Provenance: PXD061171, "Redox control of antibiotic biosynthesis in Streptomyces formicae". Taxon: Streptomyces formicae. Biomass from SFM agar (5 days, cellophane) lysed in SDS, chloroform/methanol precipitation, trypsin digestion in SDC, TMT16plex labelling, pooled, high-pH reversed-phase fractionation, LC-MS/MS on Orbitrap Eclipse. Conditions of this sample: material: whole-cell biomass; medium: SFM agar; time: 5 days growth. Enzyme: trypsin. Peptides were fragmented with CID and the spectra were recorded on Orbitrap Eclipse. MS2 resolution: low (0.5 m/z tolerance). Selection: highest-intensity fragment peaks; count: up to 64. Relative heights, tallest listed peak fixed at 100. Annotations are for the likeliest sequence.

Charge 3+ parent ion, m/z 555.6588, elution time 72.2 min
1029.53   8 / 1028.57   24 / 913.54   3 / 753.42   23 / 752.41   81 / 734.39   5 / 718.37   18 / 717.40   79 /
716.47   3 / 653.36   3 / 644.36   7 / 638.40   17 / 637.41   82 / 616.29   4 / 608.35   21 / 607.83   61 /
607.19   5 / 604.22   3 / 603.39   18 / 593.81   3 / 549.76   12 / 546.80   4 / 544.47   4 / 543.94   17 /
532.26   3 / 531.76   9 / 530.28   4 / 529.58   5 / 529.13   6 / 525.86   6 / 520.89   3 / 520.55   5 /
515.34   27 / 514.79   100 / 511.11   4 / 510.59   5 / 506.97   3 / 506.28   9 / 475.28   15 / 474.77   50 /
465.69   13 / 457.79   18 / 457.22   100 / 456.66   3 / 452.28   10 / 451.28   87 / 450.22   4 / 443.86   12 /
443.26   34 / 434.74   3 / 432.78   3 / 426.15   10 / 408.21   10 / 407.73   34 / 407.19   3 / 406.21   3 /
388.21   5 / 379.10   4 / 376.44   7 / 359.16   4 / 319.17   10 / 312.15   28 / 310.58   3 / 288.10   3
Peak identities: [(319.17, "y2^2"), (359.16, "b5^2"), (407.73, "b6^2"), (426.15, "y4^2"), (451.28, "y1"), (452.28, "y1 13C"), (457.22, "b7^2"), (474.77, "y5^2"), (506.28, "b8-18^2 or b8-17^2"), (514.79, "b8^2"), (531.76, "y6^2"), (549.76, "prec-18^3"), (603.39, "b4"), (604.22, "b4 13C"), (607.83, "b9^2"), (637.41, "y2"), (638.40, "y2 13C"), (717.40, "b5"), (718.37, "b5 13C"), (734.39, "y3-18"), (752.41, "y3"), (753.42, "y3 13C"), (913.54, "b7"), (1028.57, "b8"), (1029.53, "b8 13C")]
Best candidate: [TMTpro]-AAGVNPVDWK[TMTpro], confident
Calculated monoisotopic mass: 1663.9543 Da
Matched intensity: 73%
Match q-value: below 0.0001
Precursor neutral mass: 1663.955 Da